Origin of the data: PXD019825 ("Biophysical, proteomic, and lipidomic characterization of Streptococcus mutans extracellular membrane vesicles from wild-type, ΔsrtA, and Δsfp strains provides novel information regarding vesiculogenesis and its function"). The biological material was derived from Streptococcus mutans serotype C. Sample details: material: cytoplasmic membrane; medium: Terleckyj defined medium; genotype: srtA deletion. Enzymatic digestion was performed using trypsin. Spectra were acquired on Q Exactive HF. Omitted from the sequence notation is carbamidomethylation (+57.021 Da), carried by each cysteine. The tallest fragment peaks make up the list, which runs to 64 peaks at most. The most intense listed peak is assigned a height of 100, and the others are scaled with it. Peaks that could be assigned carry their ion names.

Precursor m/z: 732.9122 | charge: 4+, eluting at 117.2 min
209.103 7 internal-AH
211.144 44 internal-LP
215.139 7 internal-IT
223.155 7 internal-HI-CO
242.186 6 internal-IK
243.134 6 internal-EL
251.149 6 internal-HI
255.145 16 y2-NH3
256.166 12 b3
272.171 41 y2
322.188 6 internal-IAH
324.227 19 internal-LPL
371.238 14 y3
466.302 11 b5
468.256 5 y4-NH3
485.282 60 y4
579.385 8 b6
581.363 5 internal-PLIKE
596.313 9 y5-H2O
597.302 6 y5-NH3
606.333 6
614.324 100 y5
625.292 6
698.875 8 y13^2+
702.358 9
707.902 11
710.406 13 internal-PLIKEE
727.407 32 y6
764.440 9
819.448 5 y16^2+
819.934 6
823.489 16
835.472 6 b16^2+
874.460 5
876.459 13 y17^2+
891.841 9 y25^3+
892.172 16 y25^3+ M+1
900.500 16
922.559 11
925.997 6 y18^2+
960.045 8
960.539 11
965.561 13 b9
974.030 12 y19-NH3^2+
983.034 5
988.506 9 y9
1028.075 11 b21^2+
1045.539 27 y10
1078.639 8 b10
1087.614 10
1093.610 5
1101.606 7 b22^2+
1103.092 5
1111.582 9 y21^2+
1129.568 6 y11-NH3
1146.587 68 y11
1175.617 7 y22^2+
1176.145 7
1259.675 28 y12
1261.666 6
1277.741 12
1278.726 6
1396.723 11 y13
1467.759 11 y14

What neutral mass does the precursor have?
Multiplying (m/z − 1.00728) by 4 gives a neutral mass of 2927.620 Da.

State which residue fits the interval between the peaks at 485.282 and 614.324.
The difference is 129.042, which corresponds to glutamate (E), residue mass 129.043.

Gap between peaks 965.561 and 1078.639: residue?
Between the peaks lies a gap of 113.078, matching leucine or isoleucine (L/I), for which the residue mass is 113.084.

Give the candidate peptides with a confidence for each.
* AALPLIKEELVNGIAHITGGGFIENVPR	99%

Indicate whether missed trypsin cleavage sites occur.
The count is 1, after K7.

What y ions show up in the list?
y2, y3, y4, y5, y6, y9, y10, y11, y12, y13, y14, y16, y17, y18, y21, y22 and y25.

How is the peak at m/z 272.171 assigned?
The m/z 272.171 peak is y2, meaning the last 2 residues (PR), charge 1+.